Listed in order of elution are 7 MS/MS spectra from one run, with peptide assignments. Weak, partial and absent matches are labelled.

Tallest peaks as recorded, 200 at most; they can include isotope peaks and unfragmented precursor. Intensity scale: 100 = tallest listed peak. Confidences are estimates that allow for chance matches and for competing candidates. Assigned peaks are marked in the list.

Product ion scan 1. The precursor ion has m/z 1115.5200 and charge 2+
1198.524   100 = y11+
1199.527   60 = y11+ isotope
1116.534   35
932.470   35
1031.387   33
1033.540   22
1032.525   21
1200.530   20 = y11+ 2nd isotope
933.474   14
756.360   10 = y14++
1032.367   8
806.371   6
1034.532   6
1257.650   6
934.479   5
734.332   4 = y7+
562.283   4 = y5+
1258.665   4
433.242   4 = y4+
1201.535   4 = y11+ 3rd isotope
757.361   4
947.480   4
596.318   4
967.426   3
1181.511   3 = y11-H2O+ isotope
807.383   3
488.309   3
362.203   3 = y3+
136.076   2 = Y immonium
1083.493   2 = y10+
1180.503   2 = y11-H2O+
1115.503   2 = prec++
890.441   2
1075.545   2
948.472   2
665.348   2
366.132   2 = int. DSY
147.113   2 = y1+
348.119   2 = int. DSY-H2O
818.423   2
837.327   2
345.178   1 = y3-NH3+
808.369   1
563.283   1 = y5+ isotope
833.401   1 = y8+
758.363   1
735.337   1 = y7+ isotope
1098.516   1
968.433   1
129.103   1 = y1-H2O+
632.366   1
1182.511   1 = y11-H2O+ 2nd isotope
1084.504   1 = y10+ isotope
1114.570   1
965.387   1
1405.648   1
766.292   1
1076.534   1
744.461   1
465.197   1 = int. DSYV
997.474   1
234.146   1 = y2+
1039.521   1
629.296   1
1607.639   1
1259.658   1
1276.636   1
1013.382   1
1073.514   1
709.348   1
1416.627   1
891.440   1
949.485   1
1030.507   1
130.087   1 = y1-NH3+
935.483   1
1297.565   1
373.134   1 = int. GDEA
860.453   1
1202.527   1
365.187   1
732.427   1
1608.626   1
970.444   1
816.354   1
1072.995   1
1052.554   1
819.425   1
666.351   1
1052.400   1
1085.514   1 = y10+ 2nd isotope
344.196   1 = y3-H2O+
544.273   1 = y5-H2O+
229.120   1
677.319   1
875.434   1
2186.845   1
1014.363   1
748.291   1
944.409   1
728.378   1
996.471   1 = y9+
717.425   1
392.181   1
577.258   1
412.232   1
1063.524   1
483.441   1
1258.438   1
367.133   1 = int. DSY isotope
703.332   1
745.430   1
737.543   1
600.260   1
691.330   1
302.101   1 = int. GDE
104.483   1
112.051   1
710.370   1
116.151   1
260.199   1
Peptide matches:
1. QGVM(ox)VGMGQKDSYVGDEAQSK | tentative
2. QGVMVGM(ox)GQKDSYVGDEAQSK | speculative
Localization is not certain.

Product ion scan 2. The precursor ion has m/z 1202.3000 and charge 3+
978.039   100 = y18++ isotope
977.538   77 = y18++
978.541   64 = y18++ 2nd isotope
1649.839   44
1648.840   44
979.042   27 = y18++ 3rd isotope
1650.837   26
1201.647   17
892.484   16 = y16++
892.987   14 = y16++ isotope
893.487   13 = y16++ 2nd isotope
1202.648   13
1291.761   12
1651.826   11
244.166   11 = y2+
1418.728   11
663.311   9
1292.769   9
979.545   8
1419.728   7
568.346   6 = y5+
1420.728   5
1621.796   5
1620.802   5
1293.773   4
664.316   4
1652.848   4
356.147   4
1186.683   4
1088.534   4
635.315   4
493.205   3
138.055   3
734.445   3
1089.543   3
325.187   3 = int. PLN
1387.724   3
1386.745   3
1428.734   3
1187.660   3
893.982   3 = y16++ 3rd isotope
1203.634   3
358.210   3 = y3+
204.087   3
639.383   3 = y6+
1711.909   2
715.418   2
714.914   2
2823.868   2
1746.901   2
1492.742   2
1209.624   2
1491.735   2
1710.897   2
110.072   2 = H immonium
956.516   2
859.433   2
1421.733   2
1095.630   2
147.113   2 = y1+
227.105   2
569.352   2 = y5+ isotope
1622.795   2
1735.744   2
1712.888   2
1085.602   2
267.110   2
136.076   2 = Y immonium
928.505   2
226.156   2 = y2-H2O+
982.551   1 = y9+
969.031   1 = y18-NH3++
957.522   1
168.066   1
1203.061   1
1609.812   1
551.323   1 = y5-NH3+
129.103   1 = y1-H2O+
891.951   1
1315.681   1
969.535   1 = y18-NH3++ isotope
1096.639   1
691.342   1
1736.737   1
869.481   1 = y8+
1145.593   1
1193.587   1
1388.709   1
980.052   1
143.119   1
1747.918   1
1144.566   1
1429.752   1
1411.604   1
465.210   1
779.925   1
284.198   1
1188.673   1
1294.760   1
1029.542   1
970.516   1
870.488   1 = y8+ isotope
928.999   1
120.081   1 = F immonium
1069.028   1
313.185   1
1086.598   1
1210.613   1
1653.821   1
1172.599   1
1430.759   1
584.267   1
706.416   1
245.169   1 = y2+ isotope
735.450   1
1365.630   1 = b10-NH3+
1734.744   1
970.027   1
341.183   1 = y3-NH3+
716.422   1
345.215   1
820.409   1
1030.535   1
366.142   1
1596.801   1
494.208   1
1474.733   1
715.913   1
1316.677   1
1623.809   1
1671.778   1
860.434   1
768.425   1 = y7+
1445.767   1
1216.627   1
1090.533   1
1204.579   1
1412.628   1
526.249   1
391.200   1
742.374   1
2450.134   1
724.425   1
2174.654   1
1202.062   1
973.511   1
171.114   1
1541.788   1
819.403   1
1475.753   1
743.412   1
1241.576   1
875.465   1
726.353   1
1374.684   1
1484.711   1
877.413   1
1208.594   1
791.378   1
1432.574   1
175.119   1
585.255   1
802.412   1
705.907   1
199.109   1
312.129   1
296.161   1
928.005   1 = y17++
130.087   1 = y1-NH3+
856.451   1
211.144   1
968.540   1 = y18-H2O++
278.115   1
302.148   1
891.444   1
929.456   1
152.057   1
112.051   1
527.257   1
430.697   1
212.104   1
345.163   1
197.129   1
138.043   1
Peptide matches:
1. KIWYHTFYNELRVAPDEHPILLTEAPLNPK | good
Modified residues: none
Organism: Homo sapiens

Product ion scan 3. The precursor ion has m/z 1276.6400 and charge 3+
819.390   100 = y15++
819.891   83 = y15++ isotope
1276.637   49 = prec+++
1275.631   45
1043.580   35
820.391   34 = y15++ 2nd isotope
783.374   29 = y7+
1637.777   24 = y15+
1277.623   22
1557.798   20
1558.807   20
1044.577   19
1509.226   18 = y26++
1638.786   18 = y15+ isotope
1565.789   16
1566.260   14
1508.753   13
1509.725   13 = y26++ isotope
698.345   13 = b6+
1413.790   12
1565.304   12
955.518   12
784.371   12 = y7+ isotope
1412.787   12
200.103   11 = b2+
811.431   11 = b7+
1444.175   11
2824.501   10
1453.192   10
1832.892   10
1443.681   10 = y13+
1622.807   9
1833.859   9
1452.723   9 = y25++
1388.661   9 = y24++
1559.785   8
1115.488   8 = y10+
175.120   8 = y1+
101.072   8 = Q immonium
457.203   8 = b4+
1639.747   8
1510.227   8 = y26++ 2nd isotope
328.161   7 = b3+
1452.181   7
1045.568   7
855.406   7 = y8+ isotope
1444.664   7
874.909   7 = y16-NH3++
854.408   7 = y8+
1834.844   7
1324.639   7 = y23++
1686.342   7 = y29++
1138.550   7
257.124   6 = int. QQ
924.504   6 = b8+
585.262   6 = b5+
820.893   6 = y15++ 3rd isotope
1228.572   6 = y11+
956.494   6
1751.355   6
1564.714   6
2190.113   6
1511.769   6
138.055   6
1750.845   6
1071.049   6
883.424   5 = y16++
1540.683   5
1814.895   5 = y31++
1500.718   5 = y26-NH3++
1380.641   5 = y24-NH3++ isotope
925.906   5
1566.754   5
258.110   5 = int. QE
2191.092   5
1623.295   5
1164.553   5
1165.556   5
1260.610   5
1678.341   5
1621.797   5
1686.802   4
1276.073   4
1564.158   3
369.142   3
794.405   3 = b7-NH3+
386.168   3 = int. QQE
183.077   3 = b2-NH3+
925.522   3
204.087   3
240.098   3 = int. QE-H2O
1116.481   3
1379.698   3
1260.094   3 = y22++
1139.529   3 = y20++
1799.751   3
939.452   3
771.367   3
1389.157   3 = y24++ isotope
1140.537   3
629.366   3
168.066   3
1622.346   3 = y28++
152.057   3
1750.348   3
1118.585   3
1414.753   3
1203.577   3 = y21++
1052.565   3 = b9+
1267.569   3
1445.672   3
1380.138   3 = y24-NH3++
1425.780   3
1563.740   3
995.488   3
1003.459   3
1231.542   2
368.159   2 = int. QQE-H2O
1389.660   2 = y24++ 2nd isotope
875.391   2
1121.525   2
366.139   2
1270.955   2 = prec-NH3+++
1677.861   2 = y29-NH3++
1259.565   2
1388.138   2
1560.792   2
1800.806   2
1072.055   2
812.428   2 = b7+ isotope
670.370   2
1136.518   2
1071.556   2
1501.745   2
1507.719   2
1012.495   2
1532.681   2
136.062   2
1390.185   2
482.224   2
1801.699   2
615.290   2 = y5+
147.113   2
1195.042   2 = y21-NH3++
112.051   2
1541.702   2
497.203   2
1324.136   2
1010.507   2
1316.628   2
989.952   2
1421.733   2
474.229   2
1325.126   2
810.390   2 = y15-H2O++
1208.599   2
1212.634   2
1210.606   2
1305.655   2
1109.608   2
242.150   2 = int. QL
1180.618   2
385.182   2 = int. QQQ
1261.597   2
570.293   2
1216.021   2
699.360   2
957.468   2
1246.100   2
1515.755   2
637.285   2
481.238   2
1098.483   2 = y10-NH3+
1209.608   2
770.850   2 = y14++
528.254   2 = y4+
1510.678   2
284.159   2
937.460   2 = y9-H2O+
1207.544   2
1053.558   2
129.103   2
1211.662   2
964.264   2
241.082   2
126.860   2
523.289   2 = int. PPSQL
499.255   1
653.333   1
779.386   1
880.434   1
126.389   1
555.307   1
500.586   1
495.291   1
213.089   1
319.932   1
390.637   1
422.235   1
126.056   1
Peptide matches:
1. AQQEQLLLQKQ(deam)LQQQQQQPPSQLC(cam)TAPASSHER | fair
2. AQQEQLLLQKQLQ(deam)QQQQQPPSQLC(cam)TAPASSHER | speculative
Localization is not certain.
Organism: Homo sapiens

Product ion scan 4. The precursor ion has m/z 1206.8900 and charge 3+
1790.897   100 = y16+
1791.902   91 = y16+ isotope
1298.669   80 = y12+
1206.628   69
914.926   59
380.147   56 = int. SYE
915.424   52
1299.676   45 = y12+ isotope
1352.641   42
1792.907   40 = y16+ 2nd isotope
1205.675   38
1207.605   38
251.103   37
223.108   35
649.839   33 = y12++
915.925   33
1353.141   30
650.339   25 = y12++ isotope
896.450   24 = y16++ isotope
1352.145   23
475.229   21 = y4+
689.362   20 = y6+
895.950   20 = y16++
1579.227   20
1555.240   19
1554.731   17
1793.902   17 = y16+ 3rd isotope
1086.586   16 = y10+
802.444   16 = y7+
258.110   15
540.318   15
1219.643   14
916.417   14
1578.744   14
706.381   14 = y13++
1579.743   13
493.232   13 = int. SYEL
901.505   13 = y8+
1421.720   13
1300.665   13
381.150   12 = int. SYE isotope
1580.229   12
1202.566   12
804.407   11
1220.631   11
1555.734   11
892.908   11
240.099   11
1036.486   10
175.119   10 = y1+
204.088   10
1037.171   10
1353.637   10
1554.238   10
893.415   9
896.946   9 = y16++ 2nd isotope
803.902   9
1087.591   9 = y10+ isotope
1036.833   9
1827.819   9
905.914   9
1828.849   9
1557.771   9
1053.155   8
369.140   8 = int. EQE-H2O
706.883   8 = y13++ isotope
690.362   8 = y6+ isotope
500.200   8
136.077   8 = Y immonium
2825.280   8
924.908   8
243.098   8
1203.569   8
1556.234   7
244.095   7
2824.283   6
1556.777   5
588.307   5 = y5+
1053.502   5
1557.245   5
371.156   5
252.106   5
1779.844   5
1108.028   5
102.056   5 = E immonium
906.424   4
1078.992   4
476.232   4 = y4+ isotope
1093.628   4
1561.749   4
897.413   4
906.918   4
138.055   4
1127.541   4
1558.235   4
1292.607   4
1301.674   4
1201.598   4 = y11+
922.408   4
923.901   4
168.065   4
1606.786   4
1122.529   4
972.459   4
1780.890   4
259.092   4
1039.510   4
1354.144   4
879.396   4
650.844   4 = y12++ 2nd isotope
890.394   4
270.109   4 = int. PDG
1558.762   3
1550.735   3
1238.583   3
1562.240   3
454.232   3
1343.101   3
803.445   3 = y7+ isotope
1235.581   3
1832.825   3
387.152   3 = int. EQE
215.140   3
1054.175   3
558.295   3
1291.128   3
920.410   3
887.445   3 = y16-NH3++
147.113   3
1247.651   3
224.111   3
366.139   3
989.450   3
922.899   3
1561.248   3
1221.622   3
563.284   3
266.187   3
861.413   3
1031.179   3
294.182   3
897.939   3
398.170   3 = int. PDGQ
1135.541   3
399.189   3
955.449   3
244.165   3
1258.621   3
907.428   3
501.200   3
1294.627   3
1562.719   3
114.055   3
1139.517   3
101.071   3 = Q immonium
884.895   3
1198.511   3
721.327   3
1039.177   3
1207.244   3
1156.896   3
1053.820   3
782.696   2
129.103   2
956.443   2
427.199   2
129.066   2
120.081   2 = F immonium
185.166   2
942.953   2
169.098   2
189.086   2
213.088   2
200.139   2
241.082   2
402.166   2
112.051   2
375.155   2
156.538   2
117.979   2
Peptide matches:
1. DFEQEM(ox)ATAASSSSLEKSYELPDGQVITIGNER | good
Modified residues: oxidation on M6

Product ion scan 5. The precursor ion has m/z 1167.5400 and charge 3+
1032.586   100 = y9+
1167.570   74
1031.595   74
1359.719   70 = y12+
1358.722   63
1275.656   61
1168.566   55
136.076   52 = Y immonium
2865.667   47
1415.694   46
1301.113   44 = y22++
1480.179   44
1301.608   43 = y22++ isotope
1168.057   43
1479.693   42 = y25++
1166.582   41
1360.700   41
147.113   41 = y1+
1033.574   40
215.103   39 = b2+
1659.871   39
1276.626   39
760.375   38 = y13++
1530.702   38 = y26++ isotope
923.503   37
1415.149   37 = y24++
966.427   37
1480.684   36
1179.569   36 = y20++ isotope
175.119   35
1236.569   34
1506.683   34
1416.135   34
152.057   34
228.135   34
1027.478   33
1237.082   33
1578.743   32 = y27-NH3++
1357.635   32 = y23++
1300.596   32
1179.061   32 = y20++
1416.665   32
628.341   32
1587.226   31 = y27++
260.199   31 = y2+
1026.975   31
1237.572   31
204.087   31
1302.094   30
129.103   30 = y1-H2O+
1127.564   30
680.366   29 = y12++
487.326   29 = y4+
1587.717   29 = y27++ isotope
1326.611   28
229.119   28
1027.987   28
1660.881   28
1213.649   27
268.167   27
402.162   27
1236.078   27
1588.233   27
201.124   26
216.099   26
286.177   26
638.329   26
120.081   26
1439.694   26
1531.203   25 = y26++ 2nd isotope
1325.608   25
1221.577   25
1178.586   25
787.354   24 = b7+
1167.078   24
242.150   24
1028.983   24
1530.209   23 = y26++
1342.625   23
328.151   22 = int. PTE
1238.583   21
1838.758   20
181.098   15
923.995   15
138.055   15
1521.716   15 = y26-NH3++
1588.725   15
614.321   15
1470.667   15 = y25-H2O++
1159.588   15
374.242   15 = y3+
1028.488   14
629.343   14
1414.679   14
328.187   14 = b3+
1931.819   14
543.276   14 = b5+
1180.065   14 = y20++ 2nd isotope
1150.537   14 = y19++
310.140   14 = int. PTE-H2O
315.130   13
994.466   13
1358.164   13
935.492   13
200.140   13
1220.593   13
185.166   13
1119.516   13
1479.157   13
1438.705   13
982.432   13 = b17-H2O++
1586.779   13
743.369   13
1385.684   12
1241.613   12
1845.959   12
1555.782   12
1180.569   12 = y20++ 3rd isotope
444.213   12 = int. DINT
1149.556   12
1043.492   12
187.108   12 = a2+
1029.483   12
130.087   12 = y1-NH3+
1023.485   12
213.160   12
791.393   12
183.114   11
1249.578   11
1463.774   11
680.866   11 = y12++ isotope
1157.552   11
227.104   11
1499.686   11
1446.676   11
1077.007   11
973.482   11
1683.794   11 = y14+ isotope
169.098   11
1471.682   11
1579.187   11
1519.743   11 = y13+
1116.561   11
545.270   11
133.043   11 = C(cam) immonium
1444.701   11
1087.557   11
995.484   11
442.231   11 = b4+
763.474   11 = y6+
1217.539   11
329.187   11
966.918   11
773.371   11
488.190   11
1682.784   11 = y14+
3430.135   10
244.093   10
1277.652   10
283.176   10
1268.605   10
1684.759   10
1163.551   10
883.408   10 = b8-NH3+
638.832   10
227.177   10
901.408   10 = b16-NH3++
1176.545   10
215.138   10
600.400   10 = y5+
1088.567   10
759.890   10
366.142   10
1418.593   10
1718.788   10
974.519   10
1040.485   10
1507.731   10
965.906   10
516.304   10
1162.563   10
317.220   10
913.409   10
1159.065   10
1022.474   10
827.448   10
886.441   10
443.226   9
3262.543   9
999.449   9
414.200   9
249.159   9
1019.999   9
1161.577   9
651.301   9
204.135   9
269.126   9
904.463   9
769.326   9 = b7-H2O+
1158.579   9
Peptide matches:
1. VDINTEDLEDGTC(cam)RVTYC(cam)PTEPGN(deam)YIINIK | firm
Modified residues: carbamidomethylation on C13, carbamidomethylation on C18 and deamidation on N24
Organism: Homo sapiens

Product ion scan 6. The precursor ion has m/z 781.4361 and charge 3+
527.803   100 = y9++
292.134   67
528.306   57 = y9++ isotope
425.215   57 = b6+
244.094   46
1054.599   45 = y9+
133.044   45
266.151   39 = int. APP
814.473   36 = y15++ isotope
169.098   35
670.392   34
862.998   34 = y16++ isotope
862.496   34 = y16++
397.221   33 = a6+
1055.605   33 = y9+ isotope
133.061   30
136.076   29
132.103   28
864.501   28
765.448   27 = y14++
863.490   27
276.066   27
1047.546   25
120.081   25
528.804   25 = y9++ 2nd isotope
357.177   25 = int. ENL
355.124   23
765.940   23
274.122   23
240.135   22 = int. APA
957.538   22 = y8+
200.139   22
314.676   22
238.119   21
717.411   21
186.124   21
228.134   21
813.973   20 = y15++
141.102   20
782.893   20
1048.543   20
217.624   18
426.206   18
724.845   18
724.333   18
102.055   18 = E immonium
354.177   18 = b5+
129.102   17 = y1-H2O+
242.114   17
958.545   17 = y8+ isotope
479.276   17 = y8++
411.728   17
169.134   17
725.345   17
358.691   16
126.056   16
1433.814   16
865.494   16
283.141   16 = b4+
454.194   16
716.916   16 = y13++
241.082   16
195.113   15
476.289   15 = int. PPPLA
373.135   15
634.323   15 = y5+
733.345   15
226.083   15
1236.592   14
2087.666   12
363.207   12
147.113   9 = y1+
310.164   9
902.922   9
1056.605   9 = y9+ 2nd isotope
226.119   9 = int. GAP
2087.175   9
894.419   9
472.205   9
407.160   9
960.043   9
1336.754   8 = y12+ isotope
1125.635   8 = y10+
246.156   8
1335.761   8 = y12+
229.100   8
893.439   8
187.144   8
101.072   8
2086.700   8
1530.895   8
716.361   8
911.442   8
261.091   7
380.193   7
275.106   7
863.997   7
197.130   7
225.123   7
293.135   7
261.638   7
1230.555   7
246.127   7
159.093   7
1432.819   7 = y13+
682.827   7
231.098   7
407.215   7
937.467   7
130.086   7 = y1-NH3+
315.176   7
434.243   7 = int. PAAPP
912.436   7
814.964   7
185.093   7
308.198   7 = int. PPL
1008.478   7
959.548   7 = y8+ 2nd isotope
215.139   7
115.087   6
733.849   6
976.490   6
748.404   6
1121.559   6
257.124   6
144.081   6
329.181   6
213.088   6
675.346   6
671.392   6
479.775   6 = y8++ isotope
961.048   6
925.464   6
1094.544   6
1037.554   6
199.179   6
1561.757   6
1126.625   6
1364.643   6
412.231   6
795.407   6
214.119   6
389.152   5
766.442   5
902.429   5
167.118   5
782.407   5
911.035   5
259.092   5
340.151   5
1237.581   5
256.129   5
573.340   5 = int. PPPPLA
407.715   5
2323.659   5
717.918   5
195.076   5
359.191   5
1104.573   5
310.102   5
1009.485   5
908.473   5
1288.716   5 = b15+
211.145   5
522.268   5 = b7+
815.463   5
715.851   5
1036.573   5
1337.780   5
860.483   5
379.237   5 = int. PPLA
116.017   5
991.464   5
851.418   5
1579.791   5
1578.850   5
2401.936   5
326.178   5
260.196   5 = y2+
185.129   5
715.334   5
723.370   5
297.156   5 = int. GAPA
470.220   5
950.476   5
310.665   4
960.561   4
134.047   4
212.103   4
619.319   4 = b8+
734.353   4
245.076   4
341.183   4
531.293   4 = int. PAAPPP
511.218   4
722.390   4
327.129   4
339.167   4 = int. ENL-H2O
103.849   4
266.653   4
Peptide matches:
1. GGAPAAPPPPPPPLAPPLIMENLK | firm
Modified residues: none
Organism: Homo sapiens

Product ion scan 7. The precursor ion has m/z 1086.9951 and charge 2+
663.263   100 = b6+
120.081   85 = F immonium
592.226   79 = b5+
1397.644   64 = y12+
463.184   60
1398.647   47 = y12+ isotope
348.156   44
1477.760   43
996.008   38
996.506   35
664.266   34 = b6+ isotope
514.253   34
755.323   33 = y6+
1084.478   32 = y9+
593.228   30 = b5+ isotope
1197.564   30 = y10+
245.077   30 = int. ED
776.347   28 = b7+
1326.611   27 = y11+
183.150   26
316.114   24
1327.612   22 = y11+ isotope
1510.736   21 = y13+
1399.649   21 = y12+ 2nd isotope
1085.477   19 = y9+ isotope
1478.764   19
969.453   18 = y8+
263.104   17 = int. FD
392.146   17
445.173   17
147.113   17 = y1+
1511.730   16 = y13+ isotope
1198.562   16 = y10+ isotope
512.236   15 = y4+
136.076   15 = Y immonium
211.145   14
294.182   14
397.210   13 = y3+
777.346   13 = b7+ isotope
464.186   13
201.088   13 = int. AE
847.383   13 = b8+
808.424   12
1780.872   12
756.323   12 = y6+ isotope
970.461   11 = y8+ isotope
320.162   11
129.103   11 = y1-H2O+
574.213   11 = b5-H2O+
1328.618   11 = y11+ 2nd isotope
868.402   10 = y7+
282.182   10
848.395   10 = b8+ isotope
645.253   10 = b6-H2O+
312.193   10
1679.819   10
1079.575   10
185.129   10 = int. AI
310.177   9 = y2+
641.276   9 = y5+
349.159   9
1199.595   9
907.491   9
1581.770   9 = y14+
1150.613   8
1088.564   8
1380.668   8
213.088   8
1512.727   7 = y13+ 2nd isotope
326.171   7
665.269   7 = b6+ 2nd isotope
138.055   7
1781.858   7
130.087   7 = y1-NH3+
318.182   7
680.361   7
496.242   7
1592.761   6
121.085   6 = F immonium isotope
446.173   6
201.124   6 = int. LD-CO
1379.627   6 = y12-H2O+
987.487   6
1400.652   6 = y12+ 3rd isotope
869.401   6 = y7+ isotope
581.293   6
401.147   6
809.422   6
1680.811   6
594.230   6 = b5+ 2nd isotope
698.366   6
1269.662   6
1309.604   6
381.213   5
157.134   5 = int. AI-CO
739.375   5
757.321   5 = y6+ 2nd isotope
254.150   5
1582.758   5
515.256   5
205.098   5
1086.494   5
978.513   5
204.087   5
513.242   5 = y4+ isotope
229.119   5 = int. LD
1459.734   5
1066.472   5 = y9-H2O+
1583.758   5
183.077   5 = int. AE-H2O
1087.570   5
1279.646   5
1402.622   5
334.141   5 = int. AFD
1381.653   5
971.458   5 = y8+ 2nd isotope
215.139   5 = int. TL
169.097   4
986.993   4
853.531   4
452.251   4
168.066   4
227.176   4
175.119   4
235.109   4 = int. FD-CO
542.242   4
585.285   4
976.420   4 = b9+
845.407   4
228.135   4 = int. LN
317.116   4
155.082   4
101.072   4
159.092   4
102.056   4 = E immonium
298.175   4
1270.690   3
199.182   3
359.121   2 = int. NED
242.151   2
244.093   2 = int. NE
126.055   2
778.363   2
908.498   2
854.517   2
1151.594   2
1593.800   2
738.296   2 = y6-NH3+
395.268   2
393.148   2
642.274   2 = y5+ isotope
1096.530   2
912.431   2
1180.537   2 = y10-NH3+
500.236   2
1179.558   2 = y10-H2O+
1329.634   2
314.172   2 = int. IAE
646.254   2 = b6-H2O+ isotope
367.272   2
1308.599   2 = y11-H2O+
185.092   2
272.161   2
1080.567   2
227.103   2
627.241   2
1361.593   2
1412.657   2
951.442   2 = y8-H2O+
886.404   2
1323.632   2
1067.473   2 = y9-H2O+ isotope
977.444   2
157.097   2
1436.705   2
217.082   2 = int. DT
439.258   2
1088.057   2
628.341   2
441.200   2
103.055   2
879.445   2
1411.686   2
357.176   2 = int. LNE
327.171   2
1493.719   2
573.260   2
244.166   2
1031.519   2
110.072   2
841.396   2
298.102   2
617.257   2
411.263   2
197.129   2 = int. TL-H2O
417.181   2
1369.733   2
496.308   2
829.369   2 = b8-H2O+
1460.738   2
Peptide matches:
1. (ac)-TAFDDAIAELDTLNEDSYK | firm
Modified residues: acetylation on the N-terminus
Organism: Homo sapiens

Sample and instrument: Sample from Homo sapiens. Experimental condition: material: cells; extract: HLA class I bound peptides (immunoprecipitation); fraction: SCX fraction 1. Spectra were acquired by HCD fragmentation.